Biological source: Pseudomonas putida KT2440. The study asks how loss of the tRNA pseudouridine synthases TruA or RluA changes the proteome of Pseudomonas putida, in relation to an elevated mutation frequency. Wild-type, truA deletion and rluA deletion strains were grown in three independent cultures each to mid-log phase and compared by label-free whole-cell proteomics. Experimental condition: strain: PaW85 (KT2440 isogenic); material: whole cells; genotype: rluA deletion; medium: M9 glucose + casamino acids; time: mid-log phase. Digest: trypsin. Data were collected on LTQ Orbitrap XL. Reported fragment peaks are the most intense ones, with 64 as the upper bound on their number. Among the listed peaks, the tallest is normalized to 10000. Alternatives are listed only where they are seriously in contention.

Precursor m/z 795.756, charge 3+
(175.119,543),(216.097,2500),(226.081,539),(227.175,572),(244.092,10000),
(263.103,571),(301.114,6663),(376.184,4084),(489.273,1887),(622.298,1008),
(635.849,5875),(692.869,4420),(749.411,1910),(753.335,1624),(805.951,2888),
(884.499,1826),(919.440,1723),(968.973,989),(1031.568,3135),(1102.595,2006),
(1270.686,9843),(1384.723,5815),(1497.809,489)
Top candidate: NEGVDFILINPAAFTHTSVALR
Est. probability: 90%
PTMs: none
Cleavages seen: 10 of 21
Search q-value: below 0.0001
Protein's organism: Pseudomonas putida
Neutral mass: 2384.246 Da
Ion assignments:
  244.092 b2
  1270.686 y12
  301.114 b3
  635.849 y12++
  1384.723 y13
  692.869 y13++
  376.184 int(DFI)
  1031.568 y9
  805.951 y15++
  216.097 a2
  1102.595 y10
  749.411 y14++
  489.273 int(DFIL)
  884.499 y8
  227.175 int(IL)
  263.103 int(DF)
  175.119 y1
  226.081 b2-H2O
  1497.809 y14